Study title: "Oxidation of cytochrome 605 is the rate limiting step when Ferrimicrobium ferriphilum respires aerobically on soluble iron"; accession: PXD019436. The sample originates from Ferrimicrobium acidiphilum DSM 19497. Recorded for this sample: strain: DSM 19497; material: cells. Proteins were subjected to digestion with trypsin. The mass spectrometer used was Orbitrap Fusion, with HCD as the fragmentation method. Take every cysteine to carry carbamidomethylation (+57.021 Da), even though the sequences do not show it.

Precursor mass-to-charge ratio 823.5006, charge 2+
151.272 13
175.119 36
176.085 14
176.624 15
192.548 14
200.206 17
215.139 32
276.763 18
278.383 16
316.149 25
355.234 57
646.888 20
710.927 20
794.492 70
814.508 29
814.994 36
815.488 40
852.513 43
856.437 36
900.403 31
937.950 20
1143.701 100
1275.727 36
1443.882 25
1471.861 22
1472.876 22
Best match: ILQMPLRPPVVNIR
Match confidence: about even, 60%
Assigned peaks:
175.119	y1
794.492	y7
355.234	b3
852.513	b7
1143.701	y10-17
814.994	precursor-17^2